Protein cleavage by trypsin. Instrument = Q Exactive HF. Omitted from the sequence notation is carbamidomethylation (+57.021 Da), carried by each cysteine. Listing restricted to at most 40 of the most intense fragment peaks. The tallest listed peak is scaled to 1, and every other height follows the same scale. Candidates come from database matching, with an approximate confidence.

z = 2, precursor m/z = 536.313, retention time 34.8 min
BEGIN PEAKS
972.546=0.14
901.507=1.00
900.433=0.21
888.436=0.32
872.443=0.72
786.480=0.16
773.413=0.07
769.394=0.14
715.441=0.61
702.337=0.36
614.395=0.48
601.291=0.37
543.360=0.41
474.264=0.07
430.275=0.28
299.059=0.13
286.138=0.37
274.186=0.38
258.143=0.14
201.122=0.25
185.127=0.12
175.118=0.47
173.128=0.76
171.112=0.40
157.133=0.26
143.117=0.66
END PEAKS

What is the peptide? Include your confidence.
- VADATAIALAR 90%
- VADATALALAR 5%

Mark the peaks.
m/z 175.118: y1
m/z 430.275: y4
m/z 543.360: y5
m/z 614.395: y6
m/z 715.441: y7
m/z 786.480: y8
m/z 901.507: y9
m/z 972.546: y10
m/z 171.112: b2
m/z 286.138: b3
m/z 143.117: a2
m/z 258.143: a3
m/z 157.133: internal-AI-CO
m/z 185.127: internal-AI

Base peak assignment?
m/z 901.507 is identified as y9, representing the last 9 residues (DATAIALAR), charge 1+.

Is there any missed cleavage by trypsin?
It has none.

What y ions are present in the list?
y1, y4, y5, y6, y7, y8, y9 and y10.

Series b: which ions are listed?
b2 and b3.